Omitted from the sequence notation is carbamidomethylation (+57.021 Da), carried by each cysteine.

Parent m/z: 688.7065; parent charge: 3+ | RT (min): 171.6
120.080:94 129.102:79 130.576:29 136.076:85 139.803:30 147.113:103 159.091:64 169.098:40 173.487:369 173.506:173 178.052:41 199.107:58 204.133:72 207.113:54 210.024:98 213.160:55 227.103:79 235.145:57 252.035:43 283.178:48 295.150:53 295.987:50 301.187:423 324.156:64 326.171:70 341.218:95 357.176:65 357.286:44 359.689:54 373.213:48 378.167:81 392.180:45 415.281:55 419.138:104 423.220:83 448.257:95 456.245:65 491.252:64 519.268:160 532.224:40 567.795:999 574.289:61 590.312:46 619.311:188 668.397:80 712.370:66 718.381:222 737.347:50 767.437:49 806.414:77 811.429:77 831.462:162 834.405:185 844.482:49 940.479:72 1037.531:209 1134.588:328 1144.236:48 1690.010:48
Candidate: VYDLQVLVPPEVTYFPGK
Estimated confidence: confident, 99%
Mass error: -0.1 ppm | Share of listed intensity explained: 67% | Bond coverage: 14 of 17
Peak labels: y1 147.113 | y2 204.133 | y3 301.187 | y4 448.257 | y6 712.370 | y7 811.429 | y8 940.479 | y9 1037.531 | y9^2 519.268 | y10 1134.588 | y10^2 567.795 | b3 378.167 | b4 491.252 | b5 619.311 | b6 718.381 | b7 831.462 | y1-H2O 129.102 | y3-H2O 283.178 | a2 235.145 | internal PE-CO 199.107 | internal VL 213.160 | internal PE 227.103 | internal PPE 324.156 | internal PEV 326.171 | internal LQV 341.218 | internal DLQ 357.176 | internal YDL 392.180 | internal DLQV 456.245 | internal PEVTYF 737.347 | imm. F 120.080 | imm. Y 136.076

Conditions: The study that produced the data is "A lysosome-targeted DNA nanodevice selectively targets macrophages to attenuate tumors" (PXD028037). Sample origin: Mus musculus. Proteolytic enzyme: trypsin. Instrument and fragmentation method: Orbitrap Fusion Lumos, HCD.